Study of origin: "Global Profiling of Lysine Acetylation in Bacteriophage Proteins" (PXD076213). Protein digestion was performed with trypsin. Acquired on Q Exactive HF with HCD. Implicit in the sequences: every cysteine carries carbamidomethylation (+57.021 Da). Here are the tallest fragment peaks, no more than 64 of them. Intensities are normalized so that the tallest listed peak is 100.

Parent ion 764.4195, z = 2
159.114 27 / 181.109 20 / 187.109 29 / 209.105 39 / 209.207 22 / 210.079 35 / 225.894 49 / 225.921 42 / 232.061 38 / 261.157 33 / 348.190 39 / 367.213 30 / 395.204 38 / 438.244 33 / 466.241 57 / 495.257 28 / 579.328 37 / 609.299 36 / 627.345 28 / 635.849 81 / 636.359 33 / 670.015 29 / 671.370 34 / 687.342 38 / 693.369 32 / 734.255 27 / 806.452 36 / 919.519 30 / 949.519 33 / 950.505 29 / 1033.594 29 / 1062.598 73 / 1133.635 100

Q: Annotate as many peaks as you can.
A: {"a(2)": 159.11, "int AH-CO": 181.11, "b(2)": 187.11, "int AH": 209.11, "y(2)": 261.16, "y(3)": 348.19, "a(4)": 367.21, "b(4)": 395.20, "a(5)": 438.24, "b(5)": 466.24, "y(4)": 495.26, "b(6)": 579.33, "y(5)": 609.30, "y(11)-NH3++": 627.35, "y(11)++": 635.85, "y(12)++": 671.37, "b(7)": 693.37, "b(8)": 806.45, "y(8)": 949.52, "b(10)": 1033.59, "y(9)": 1062.60, "y(10)": 1133.64}

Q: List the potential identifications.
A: SVAHALNILNFSNK (prob. 99%)